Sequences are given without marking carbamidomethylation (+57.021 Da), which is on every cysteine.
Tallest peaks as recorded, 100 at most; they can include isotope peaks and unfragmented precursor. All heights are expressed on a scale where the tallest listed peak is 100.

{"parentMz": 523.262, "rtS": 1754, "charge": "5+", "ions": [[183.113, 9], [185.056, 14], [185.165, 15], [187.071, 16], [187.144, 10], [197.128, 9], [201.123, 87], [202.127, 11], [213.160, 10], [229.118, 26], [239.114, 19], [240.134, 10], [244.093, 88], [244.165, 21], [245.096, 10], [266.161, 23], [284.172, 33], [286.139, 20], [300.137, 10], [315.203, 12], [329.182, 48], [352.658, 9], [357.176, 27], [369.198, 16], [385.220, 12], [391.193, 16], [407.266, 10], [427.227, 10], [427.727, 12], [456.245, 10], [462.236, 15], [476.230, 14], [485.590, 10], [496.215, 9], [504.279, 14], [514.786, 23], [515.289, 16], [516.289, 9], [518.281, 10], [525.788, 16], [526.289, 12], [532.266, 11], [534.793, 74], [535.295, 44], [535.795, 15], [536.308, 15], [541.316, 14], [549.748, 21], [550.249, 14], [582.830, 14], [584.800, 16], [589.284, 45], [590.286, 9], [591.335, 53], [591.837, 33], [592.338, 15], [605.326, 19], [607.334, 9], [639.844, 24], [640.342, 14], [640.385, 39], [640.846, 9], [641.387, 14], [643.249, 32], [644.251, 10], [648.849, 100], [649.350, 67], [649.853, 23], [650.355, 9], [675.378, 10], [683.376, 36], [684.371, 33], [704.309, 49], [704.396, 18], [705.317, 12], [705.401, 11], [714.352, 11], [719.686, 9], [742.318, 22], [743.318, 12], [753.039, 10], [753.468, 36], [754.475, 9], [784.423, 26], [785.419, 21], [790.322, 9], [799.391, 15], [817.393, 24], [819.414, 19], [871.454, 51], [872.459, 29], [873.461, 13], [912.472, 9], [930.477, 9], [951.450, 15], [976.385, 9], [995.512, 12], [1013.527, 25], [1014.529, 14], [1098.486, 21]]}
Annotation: 244.093 b3; 245.096 b3 M+1; 266.161 y2-H2O; 284.172 y2; 286.139 int(GDI); 329.182 a4; 357.176 b4; 385.220 y3; 456.245 b5; 476.230 b10 2+; 525.788 y9-H2O 2+; 526.289 y9-H2O 2+ M+1; 534.793 y9 2+; 535.295 y9 2+ M+1; 535.795 y9 2+ M+2; 549.748 b11 2+; 550.249 b11 2+ M+1; 591.335 y10 2+; 591.837 y10 2+ M+1; 592.338 y10 2+ M+2; 639.844 y11-H2O 2+; 640.342 y11-H2O 2+ M+1; 640.846 y11-H2O 2+ M+2; 648.849 y11 2+; 649.350 y11 2+ M+1; 649.853 y11 2+ M+2; 650.355 y11 2+ M+3; 684.371 y12 2+; 719.686 y19 3+; 951.450 b10; 1098.486 b11
Candidates, best first:
1. AGDIVGEHTAM(ox)FADIGERVEITHK (confidence 90%)
Chemical formula: C112H178N32O38S
Calculated mass: 2611.2701 Da
Bonds covered: 11 of 23
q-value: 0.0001
Source protein: 4-hydroxy-tetrahydrodipicolinate reductase (dapB, B6ENC8)
Protein positions: 209-232
Precursor neutral mass: 2611.274 Da
Residues the ladder does not order: A1-D3, G6-A10, G16-I21, H23-K24
Likely interfering peptide: KPMALVILDGYGHR, charge 3, m/z 523.96; its peaks: 369.198 y3; 532.266 y4; 541.316 b5; 589.284 y5; 640.385 b6; 704.309 y6; 753.468 b7; 817.393 y7; 930.477 y8

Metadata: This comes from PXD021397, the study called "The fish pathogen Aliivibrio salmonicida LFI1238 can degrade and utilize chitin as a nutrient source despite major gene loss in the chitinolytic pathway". The sample is from Aliivibrio salmonicida LFI1238. Conditions of this sample: strain: LFI1238; medium: minimal medium with 1% beta-chitin as sole carbon source; time: mid-exponential phase. The peptides result from digestion with trypsin. Mass spectrometer: Q Exactive. Fragmentation method: HCD.